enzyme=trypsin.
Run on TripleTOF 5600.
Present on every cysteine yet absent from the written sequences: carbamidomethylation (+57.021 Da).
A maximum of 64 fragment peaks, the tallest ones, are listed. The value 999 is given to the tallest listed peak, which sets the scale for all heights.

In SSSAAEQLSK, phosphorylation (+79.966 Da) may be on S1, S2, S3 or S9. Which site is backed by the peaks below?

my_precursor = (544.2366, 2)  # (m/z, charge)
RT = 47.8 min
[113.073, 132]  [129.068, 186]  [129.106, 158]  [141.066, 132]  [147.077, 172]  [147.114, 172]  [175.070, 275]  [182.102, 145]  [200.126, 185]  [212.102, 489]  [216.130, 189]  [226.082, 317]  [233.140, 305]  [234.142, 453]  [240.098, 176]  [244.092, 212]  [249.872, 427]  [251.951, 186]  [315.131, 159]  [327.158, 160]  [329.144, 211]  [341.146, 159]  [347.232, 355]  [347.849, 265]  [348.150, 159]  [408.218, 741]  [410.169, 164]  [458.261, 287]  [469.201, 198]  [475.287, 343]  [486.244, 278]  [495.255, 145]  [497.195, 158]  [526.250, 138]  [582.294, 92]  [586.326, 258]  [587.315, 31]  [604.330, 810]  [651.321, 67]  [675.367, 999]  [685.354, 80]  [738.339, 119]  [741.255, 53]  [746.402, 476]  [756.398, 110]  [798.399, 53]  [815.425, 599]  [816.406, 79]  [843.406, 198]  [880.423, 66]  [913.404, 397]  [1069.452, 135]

Putting the modification on S3 matches b2 at 175.070 and y8 at 913.404; putting it on S2 does not. It is S3, and not S1, that fits b2 at 175.070 and y8 at 913.404. The signal assigned to y5 at 604.330, y6 at 675.367 and y7 at 746.402 is compatible with S3 and not with S9. The site is S3, and the peptide is written SSS[+79.9663]AAEQLSK.

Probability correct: 0.99
Identified fragments:
* 147.077 = a2
* 147.114 = y1
* 175.070 = b2
* 216.130 = y2-H2O
* 234.142 = y2
* 244.092 = b3-H3PO4
* 315.131 = b4-H3PO4
* 329.144 = internal-AEQ
* 347.232 = y3
* 408.218 = y8-H3PO4++
* 458.261 = y4-NH3
* 475.287 = y4
* 495.255 = precursor-H3PO4++
* 586.326 = y5-H2O
* 587.315 = y5-NH3
* 604.330 = y5
* 675.367 = y6
* 741.255 = b7
* 746.402 = y7
* 815.425 = y8-H3PO4
* 913.404 = y8